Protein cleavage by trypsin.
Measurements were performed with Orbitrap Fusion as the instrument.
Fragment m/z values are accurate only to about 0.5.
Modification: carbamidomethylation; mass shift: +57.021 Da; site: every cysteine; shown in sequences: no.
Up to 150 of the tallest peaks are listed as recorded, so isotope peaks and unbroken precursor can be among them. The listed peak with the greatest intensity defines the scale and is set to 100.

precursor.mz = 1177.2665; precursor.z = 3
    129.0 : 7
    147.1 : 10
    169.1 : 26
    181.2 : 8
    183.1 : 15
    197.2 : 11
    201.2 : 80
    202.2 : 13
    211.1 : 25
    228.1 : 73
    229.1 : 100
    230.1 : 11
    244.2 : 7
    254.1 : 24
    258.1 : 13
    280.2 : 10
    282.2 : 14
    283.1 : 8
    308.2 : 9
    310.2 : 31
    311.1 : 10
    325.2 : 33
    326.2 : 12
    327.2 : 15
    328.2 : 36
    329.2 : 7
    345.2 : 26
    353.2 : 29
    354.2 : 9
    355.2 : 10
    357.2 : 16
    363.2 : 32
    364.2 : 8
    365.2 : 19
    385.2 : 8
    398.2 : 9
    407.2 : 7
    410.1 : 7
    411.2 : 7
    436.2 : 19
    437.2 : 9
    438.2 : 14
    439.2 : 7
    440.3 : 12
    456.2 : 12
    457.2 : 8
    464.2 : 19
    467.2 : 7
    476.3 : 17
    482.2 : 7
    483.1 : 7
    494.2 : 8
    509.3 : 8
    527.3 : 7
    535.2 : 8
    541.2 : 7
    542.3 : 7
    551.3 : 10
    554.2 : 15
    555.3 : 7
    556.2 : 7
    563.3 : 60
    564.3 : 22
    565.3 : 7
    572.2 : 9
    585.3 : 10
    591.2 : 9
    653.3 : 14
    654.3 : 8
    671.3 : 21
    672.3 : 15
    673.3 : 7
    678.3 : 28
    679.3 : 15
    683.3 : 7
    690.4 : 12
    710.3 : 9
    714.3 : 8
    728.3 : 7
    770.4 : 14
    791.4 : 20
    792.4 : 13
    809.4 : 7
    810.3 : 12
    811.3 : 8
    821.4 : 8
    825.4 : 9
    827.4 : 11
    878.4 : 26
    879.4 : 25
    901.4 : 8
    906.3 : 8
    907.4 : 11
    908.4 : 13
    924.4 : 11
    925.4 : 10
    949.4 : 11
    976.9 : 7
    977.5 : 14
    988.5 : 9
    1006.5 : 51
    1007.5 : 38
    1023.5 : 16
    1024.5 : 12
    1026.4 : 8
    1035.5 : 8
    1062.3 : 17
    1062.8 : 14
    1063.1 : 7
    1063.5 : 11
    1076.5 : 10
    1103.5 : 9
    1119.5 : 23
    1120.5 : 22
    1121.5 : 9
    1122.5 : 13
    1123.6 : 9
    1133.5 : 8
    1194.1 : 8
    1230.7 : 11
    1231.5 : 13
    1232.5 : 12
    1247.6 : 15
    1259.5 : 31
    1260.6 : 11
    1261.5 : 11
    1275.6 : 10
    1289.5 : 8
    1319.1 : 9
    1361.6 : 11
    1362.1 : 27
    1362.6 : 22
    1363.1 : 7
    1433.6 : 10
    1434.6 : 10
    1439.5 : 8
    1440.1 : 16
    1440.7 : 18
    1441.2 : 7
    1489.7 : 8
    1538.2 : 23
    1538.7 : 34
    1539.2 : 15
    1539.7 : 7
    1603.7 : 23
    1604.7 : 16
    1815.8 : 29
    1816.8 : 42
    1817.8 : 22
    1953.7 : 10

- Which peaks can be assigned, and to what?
  147.1 is y1 +K | 363.2 is y3 +SE | 476.3 is y4 +L | 563.3 is y5 +S | 282.2 is y5++ | 678.3 is y6 +D | 791.4 is y7 +L | 878.4 is y8 +S | 949.4 is y9 +A | 1006.5 is y10 +G | 1119.5 is y11 +L | 1247.6 is y12 +Q | 1433.6 is y13 +W | 1603.7 is y15 +GL | 1815.8 is y17 +PD | 977.5 is y18++ +H | 1026.4 is y19++ +V | 229.1 is b2 +EV | 328.2 is b3 +V | 456.2 is b4 +Q | 906.3 is b17++ | 129.0 is y1-H2O | 258.1 is y2-H2O | 988.5 is y10-H2O | 211.1 is b2-H2O | 310.2 is b3-H2O | 438.2 is b4-H2O | 535.2 is b5-H2O | 201.2 is a2 | 908.4 is y17++ or y25+++ | 364.2 is y3 isotope | 564.3 is y5 isotope | 679.3 is y6 isotope | 792.4 is y7 isotope | 1007.5 is y10 isotope | 1434.6 is y13 isotope | 1604.7 is y15 isotope

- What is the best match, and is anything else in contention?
  EVVQPVGVSSYYAVVHPDGLWQLGASLDSLSEK
ID confidence: 0.99